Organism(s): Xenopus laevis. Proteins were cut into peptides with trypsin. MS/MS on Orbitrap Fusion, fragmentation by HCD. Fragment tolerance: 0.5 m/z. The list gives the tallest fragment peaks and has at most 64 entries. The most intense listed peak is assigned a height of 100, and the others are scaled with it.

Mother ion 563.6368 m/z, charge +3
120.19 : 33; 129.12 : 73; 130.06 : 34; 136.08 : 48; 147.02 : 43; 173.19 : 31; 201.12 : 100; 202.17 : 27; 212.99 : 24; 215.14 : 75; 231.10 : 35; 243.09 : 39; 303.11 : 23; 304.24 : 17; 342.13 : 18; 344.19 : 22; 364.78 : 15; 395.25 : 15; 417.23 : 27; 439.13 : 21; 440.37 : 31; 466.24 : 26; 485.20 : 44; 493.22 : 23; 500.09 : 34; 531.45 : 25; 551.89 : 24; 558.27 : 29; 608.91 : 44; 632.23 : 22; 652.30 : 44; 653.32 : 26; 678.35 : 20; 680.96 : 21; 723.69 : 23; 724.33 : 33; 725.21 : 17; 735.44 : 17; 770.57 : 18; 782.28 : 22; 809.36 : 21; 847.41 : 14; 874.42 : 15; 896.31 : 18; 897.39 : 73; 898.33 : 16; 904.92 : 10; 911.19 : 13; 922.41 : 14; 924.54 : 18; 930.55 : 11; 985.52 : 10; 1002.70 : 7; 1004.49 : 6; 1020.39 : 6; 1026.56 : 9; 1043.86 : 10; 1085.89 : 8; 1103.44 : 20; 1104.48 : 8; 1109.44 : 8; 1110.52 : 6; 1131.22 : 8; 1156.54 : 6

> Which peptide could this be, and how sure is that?
LETELTQLEEKVEK
How sure: very strong, 99%
Next best: nothing close

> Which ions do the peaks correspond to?
m/z 147.02: y1
m/z 632.23: y5
m/z 874.42: y7
m/z 1002.70: y8
m/z 1103.44: y9
m/z 608.91: y10++
m/z 724.33: y12++
m/z 243.09: b2
m/z 344.19: b3
m/z 129.12: y1-H2O
m/z 985.52: y8-NH3
m/z 215.14: a2
m/z 1104.48: y9 M+1

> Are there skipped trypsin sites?
No cut occurred after K11, so the count is 1.

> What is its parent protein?
Protein diaphanous homolog 1 isoform X3 (diaph1.L, A0A8J0UQ82), residues 539 to 552 (shared; other genes: 2).